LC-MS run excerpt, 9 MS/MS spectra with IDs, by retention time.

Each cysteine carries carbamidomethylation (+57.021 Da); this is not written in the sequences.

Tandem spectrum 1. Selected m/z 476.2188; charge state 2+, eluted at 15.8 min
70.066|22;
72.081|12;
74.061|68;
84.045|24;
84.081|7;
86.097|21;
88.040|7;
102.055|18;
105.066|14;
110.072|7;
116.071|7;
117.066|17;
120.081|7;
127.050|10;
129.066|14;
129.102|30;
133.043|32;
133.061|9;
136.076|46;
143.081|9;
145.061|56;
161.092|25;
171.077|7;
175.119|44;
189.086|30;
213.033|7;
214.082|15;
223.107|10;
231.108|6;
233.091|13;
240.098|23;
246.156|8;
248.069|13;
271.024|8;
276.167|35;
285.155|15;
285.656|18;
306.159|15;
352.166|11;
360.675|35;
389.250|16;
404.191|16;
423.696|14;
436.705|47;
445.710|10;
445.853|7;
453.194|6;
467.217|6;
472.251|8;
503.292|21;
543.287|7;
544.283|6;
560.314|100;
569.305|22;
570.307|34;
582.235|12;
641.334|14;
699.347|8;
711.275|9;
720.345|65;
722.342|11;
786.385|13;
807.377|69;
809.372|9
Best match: (carb)-TSCGNITR, confident, 99%
Assignments:
y1 175.119
y2 276.167
y3 389.250
y4 503.292
y5 560.314
y6 720.345
y6^2 360.675
y7 807.377
y7^2 404.191
b1 145.061
y5-17 543.287
y6-17^2 352.166
b2-18 214.082
a1 117.066
parent-18^2 467.217
int SC 248.069
int GNI 285.155
imm T 74.061
imm L/I 86.097
imm C(cam) 133.043

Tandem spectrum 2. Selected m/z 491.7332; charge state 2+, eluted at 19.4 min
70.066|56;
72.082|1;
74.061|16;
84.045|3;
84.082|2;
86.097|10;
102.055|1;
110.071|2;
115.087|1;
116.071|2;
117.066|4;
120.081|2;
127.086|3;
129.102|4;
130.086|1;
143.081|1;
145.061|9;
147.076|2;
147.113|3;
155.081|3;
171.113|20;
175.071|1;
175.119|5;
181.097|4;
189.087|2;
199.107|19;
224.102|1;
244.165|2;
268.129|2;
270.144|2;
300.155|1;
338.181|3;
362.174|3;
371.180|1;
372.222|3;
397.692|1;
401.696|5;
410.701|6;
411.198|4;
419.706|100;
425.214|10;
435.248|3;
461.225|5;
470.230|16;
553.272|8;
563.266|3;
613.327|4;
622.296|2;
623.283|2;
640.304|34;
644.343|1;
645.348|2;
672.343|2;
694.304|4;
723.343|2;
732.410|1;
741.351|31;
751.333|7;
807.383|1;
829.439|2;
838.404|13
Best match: (carb)-TPTSQSYR, confident, 99%
Assignments:
y1 175.119
y2 338.181
y3 425.214
y4 553.272
y5 640.304
y6 741.351
y6^2 371.180
y7 838.404
y7^2 419.706
b1 145.061
y5-18 622.296
y5-17 623.283
y6-18 723.343
y6-18^2 362.174
y7-18^2 410.701
b2-18 224.102
a1 117.066
int PT-28 171.113
int PT-18 181.097
int TS 189.087
int PT 199.107
imm P 70.066
imm T 74.061
imm Q-17 84.045

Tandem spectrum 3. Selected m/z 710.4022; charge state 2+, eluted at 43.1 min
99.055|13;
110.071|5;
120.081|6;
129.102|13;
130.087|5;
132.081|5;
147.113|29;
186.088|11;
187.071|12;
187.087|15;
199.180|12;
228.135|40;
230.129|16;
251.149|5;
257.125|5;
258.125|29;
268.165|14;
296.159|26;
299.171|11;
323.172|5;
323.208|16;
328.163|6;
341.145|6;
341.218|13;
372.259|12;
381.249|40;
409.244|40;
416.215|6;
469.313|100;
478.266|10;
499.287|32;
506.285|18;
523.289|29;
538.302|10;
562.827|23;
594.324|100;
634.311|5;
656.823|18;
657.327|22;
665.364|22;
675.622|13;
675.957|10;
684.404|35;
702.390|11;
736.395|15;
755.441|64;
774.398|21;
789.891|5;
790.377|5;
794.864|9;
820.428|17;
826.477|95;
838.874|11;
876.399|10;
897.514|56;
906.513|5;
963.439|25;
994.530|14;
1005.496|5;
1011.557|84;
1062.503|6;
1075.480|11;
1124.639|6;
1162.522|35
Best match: (pyro)-QAIINAAASQPPKK, confident, 99%
Assignments:
y1 147.113
y3 372.259
y4 469.313
y6 684.404
y7 755.441
y8 826.477
y9 897.514
y10 1011.557
y10^2 506.285
y11 1124.639
y11^2 562.827
b3 296.159
b4 409.244
b5 523.289
b6 594.324
b7 665.364
b8 736.395
y1-18 129.102
y1-17 130.087
y10-17 994.530
a3 268.165
a4 381.249
int NA 186.088
int IN 228.135
int NAA 257.125
int INA 299.171
int QPP 323.172
int PPK 323.208
int NAAA 328.163
int IIN 341.218

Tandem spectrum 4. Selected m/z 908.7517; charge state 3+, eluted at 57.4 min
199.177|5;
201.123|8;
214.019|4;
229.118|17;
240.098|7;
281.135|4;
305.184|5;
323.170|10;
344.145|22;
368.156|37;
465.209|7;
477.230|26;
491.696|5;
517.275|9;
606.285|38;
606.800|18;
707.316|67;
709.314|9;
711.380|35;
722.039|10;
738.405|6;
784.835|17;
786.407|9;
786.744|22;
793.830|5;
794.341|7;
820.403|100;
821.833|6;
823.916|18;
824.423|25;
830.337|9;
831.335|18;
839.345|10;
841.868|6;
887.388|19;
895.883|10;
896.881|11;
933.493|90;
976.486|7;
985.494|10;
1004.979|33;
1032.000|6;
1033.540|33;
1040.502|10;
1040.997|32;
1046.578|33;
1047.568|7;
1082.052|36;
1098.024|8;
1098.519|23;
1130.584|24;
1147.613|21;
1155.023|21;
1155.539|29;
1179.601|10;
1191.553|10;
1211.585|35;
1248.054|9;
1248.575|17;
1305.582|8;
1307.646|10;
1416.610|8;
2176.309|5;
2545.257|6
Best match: LDDANDAGGRNSTECTLILTEGDSAK with an M+1 precursor, fairly confident, 90%
Assignments:
y3 305.184
y5 477.230
y7 707.316
y8 820.403
y9 933.493
y10 1046.578
y11 1147.613
y12 1307.646
y18^2 976.486
y19^2 1004.979
y20^2 1040.502
y21^2 1098.024
y22^2 1155.023
y24^2 1248.054
y25^2 1305.582
b2 229.118
b3 344.145
b14 1416.610
b16^2 839.345
b17^2 895.883
y11-17 1130.584
y20-17^2 1032.000
b16-18^2 830.337
b17-17^2 887.388
a2 201.123
y20^2 isotope 1040.997
y21^2 isotope 1098.519

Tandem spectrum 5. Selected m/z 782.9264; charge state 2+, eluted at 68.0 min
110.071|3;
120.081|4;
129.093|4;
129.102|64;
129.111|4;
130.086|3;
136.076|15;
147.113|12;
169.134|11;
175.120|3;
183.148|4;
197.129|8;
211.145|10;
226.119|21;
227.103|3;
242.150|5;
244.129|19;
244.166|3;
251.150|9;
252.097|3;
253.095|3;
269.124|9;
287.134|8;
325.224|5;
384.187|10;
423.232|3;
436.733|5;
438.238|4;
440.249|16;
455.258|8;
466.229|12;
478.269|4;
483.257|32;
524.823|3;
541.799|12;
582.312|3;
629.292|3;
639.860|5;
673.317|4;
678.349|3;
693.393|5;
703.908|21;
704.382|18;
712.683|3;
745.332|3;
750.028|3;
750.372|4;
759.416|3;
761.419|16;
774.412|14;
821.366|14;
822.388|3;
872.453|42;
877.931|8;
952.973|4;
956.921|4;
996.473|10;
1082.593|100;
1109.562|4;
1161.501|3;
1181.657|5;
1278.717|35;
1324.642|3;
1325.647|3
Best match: (carb)-DKPVPLPAPEMTVK, confident, 99%
Assignments:
y1 147.113
y4 478.269
y8 872.453
y8^2 436.733
y10 1082.593
y10^2 541.799
y11 1181.657
y12 1278.717
y12^2 639.860
y13^2 703.908
b2 287.134
b3 384.187
b4 483.257
b6 693.393
y1-18 129.102
y1-17 130.086
b2-18 269.124
b4-17 466.229
a4 455.258
parent-17^2 774.412
int PV-28 169.134
int PL-28 183.148
int PV 197.129
int PL 211.145
int PE 227.103
int KPV 325.224

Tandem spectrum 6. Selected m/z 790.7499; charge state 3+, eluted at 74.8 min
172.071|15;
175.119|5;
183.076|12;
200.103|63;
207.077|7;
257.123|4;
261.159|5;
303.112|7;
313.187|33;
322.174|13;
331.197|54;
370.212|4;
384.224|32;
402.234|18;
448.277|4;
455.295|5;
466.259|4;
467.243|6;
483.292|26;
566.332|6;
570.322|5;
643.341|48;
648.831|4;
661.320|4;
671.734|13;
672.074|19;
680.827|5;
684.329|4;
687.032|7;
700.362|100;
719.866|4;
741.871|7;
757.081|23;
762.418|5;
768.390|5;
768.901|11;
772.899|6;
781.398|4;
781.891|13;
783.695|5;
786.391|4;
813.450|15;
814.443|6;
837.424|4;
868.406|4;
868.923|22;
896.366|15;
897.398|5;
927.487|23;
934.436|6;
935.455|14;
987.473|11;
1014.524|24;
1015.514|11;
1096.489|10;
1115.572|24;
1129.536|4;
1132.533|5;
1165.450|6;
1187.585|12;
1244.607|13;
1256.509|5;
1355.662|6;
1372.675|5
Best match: AQLAVSLSVQQETSNLGPGSAPSK with an M+1 precursor, fairly confident, 90%
Assignments:
y3 331.197
y4 402.234
y7 643.341
y7^2 322.174
y8 700.362
y9 813.450
y10 927.487
y11 1014.524
y12 1115.572
y13 1244.607
y14 1372.675
b2 200.103
b3 313.187
b4 384.224
b5 483.292
b6 570.322
y19-17^2 935.455
b2-17 183.076
a5 455.295
int QQ 257.123

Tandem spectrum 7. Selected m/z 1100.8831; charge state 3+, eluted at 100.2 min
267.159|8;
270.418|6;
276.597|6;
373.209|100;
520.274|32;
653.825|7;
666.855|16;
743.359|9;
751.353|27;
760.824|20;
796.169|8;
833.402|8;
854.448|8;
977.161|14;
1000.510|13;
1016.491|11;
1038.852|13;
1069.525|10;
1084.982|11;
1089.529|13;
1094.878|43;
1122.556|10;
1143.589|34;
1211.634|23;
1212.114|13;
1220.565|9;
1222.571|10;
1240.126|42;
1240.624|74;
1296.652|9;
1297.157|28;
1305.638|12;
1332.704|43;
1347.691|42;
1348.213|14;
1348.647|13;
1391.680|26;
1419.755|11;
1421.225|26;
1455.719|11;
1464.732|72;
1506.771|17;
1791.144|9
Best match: STNASFTLGHGFQFVSLSSPLHNHTLFPEK, fairly confident, 90%
Assignments:
y3 373.209
y4 520.274
y9 1122.556
y11 1332.704
y11^2 666.855
y12 1419.755
y13 1506.771
y21^2 1211.634
y22^2 1240.126
y23^2 1296.652
b10 1016.491
b12 1220.565
b13 1348.647
b27^2 1464.732
y7-17 854.448
b27-18^2 1455.719
parent-18^3 1094.878
y22^2 isotope 1240.624
y23^2 isotope 1297.157

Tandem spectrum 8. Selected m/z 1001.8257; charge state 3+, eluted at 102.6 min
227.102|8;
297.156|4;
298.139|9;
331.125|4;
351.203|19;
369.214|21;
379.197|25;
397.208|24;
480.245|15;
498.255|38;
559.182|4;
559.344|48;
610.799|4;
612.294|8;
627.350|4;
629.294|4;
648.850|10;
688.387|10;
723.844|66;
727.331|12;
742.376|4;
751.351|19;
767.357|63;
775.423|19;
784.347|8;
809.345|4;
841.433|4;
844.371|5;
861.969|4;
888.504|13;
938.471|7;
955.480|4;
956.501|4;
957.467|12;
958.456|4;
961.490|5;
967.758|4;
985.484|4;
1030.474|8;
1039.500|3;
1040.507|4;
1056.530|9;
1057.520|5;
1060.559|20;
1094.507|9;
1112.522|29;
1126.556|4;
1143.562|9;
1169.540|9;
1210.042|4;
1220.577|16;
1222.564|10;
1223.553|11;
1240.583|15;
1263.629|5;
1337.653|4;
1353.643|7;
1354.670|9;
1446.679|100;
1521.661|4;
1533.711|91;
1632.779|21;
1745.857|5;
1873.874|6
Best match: QVSVTNDGSQLGALVSPECGDLSEPTTLK with an M+1 precursor, fairly confident, 85%
Assignments:
y5 559.344
y6 688.387
y7 775.423
y8 888.504
y10 1060.559
y11 1220.577
y11^2 610.799
y13 1446.679
y13^2 723.844
y14 1533.711
y14^2 767.357
y15 1632.779
y16 1745.857
y19-17^2 985.484
b3-18 297.156
b3-17 298.139
b4-17 397.208
b5-17 498.255
b6-17 612.294
b7-17 727.331
b8-17 784.347
b11-17 1112.522
b12-17 1169.540
b13-17 1240.583
int PE 227.102
int TND 331.125
int PECGD 559.182

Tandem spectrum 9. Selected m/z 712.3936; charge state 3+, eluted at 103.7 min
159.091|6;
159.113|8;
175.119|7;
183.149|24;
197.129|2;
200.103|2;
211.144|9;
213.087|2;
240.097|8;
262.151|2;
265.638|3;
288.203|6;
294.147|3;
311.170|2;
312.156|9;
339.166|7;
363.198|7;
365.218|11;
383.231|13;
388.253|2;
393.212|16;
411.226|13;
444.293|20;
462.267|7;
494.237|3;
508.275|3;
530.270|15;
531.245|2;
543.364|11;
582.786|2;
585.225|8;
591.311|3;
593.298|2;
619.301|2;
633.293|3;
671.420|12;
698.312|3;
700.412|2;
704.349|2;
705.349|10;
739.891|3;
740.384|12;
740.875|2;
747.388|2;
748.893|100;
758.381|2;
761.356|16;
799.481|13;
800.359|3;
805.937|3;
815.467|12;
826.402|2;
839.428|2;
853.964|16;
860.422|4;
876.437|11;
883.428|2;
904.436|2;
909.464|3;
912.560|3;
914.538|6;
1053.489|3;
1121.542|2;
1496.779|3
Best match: QLSVPIPGGSNGDIQQVGVIR with an M+1 precursor, fairly confident, 90%
Assignments:
y1 175.119
y2 288.203
y4 444.293
y5 543.364
y6 671.420
y7 799.481
y8 912.560
y15 1496.779
y15^2 748.893
y17^2 853.964
y11-17^2 591.311
y15-18^2 739.891
y15-17^2 740.384
b3-18 311.170
b3-17 312.156
b4-17 411.226
b5-17 508.275
int PI-28 183.149
int VP 197.129
int PI 211.144
int PIPG 365.218

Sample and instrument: The sample was obtained from Homo sapiens. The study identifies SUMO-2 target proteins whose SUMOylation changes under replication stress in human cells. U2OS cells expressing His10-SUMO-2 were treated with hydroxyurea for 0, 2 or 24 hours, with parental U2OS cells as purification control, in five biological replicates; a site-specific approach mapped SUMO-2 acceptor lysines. Experimental condition: strain: U2OS; treatment: untreated; time: 0 h; extract: His10-SUMO-2 conjugate purification (denaturing). Protease: trypsin. Fragment ions were generated by HCD.